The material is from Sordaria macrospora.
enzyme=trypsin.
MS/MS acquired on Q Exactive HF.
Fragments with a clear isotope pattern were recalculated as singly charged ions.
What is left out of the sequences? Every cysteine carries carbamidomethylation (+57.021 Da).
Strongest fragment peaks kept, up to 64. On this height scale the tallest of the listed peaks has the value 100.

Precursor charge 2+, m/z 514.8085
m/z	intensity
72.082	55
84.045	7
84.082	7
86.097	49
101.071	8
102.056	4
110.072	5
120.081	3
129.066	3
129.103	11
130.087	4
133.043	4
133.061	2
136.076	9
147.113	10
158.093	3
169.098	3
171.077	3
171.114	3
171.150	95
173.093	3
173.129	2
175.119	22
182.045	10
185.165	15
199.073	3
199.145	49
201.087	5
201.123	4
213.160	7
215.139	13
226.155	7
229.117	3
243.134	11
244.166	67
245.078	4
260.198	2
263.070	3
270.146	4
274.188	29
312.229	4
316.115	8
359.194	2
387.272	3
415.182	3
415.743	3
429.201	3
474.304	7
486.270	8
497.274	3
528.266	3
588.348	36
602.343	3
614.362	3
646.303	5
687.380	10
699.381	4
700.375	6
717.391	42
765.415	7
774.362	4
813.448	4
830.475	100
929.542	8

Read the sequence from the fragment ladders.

Given a precursor m/z of 514.8085 and a charge of 2+, the neutral mass equals 1027.602 Da.

y series, read from the C-terminus, starting from water plus a proton (19.018):
y1 175.119: +156.101 = R
y2 274.188: +99.069 = V
y3 387.272: +113.084 = L/I
y4 474.304: +87.032 = S
y5 588.348: +114.044 = N
y6 717.391: +129.043 = E
y7 830.475: +113.084 = L/I
y8 929.542: +99.067 = V
Remaining mass between the last y ion and MH+: 99.07 = V

b series, N-terminal end first, starting from the mass of a proton (1.007):
b2 199.145: +198.138 = maybe V + V
b3 312.229: +113.084 = L/I

The spectrum matches VVLENSIVR, whose calculated mass is 1027.603 Da. The ladders do not distinguish L from I.

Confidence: high
Fragment annotation:
175.119  y1
274.188  y2
387.272  y3
474.304  y4
588.348  y5
717.391  y6
830.475  y7
415.743  y7^2+
929.542  y8
199.145  b2
312.229  b3
158.093  y1-NH3
699.381  y6-H2O
813.448  y7-NH3
171.150  a2
173.129  internal SI-CO
185.165  internal VL-CO
201.123  internal SI
213.160  internal VL
215.139  internal LE-CO
243.134  internal LE
72.082  Imm-V
84.045  Imm-E-H2O
86.097  Imm-L/I
102.056  Imm-E